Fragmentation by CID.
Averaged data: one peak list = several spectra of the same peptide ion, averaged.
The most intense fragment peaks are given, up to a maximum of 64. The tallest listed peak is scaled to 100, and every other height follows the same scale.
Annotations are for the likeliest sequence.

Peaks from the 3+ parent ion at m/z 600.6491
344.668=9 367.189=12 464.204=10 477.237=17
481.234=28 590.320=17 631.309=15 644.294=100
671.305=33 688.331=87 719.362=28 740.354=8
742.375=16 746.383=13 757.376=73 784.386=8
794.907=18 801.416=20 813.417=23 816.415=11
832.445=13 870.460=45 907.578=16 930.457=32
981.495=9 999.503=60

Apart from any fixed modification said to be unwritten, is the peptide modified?
No, nothing to report.

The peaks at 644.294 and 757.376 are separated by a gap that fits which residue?
Subtraction gives 113.082, which matches the residue mass of leucine or isoleucine (L/I) (113.084).

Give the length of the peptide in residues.
16 residues.

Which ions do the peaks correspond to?
ion	m/z
y3	367.189
y4	481.234
y5	644.294
y6	757.376
y7	870.460
y8	999.503
y13^2	746.383
y14^2	794.907
b6	631.309
b7	688.331
b8	801.416
b9	930.457
y4-17	464.204
y6-17	740.354
y8-18	981.495
b7-17	671.305
b8-17	784.386
internal PPPQG	477.237
internal PPPQGI	590.320

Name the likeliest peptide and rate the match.
NPPPPQGIEIIYNYGK
Est. probability: 0.99

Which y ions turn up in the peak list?
y3, y4, y5, y6, y7, y8, y13 and y14.

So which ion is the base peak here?
The peak at m/z 644.294 is the ion y5, which here means the last 5 residues (YNYGK), charge 1+.

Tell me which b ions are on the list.
b6, b7, b8 and b9.